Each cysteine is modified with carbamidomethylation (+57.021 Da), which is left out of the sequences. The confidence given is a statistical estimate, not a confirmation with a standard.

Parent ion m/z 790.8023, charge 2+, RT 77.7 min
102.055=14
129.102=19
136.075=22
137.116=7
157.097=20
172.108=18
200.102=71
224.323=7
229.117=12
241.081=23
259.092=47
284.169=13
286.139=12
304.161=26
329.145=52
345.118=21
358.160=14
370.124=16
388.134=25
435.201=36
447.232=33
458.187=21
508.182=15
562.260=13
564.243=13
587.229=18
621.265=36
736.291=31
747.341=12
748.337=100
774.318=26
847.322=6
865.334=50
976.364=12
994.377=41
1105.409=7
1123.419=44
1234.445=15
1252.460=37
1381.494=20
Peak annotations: 304.161 is y2 +RE; 435.201 is y3 +M; 564.243 is y4 +E; 621.265 is y5 +G; 736.291 is y6 +D; 865.334 is y7 +E; 994.377 is y8 +E; 1123.419 is y9 +E; 1252.460 is y10 +E; 1381.494 is y11 +E; 200.102 is b2 +(+43.01)-GV; 329.145 is b3 +E; 458.187 is b4 +E; 587.229 is b5 +E; 847.322 is y7-H2O; 976.364 is y8-H2O; 1105.409 is y9-H2O; 1234.445 is y10-H2O; 172.108 is a2; 229.117 is int(VE); 241.081 is int(EE-H2O); 259.092 is int(EE); 358.160 is int(VEE); 370.124 is int(EEE-H2O); 388.134 is int(EEE); 102.055 is Imm-E
Possible peptides:
1. (+43.01)-GVEEEEEDGEMRE (0.99)
Chemical formula: C60H93N17O31S | Theoretical neutral mass: 1579.5944 Da | Mass error: -2.8 ppm | Bond coverage: 10 of 12 | Source protein: Small nuclear ribonucleoprotein F (SNRPF, P62306) | Species: Homo sapiens

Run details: The sample derives from Homo sapiens. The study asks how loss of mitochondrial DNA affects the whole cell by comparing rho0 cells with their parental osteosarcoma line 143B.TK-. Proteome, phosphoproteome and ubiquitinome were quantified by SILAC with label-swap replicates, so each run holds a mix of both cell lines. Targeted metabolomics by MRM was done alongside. Sample conditions: material: cells; strain: 143B.TK- and its rho0 derivative (mixed); method: SILAC labelling, Q Exactive; silac mix: rho0 cells versus parental 143B.TK- cells; fraction: pH 3. MS2 fragmentation method: HCD.